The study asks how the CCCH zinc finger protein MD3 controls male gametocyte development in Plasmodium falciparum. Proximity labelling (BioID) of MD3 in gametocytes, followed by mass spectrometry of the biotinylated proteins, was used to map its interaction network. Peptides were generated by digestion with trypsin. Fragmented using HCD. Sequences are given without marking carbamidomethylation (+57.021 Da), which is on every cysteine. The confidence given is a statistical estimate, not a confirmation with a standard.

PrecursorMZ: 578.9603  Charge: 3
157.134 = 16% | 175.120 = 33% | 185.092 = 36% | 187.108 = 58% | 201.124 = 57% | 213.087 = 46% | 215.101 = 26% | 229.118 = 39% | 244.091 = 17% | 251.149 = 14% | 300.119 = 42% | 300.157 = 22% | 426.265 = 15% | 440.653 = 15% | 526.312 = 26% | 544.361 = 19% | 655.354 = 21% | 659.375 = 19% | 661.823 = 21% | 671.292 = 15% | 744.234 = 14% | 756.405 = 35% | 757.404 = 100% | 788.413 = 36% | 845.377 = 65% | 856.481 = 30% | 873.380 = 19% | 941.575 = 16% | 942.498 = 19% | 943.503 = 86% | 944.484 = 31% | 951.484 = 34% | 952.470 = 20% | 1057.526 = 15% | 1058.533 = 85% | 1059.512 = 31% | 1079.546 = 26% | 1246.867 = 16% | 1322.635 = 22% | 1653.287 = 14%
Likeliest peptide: IDALDQQYEDQLRK
Confidence in the match: 0.99
Modifications: none | Elemental formula: C74H119N21O27 | Bond coverage: 8 of 13 | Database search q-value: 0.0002 | Precursor neutral mass: 1733.859 Da | Order not fixed by the main ion series: I1-D2, D5-Q6, Q11-K14
Fragment assignments: y4 544.361, y5 659.375, y6 788.413, y7 951.484, y8 1079.546, y10 1322.635, y10^2 661.823, b2 229.118, b3 300.157, a2 201.124